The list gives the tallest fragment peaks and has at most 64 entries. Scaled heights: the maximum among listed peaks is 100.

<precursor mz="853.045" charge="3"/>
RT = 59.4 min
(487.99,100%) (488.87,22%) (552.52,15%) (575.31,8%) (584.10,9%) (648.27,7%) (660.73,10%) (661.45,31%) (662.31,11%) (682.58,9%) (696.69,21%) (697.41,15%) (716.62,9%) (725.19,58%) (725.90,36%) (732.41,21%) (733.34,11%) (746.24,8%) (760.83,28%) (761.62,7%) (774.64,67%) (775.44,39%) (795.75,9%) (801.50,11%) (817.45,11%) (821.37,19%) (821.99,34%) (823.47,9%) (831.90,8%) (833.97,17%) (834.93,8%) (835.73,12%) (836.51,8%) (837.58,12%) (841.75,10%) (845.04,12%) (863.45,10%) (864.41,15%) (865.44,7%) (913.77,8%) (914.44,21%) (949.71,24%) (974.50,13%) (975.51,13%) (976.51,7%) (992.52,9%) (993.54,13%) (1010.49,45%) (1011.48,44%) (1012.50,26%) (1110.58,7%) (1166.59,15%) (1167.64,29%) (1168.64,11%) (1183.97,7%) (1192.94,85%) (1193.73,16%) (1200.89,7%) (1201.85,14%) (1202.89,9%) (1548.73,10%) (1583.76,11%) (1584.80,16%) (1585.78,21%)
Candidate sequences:
1. [TMT6plex]-REC[Carbamidomethyl]PSDEC[Carbamidomethyl]GAGVFMASHFDR: 0.99
Modifications: a TMT 6/10/11-plex tag on the N-terminus, carbamidomethylation on C3 and carbamidomethylation on C8 | Cleavages seen: 10 of 19 | Residues whose order the peaks leave open: R1-D6, S16-R20
Fragment annotation: 487.99 [b6^2] | 774.64 [b12^2] | 725.19 [b11^2] | 1010.49 [y8] | 661.45 [y5] | 732.41 [y6] | 696.69 [b10^2] | 1166.59 [y10] | 552.52 [b7^2] | 974.50 [b6] | 993.54 [y8-17] | 1583.76 [y14] | 662.31 [y5 13C] | 733.34 [y6 13C] | 660.73 [b9^2] | 863.45 [y7] | 992.52 [b16^2 or y8-18] | 584.10 [y10^2] | 913.77 [b14^2] | 648.27 [y12^2]

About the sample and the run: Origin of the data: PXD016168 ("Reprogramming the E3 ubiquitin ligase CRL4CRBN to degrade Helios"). Taxonomy: Homo sapiens. Sample details: run type: fraction series; strain: Jurkat; material: cells; health: T-cell acute lymphoblastic leukemia cell line; time: 4 hours; tmt channels: vehicle (DMSO) x3, ALV1 1 µM, ALV2 1 µM; fraction: 15. Protease used: trypsin. Fragmentation by CID; spectra measured on Orbitrap Fusion Lumos. Fragment masses are of low resolution, good to about 0.5 m/z.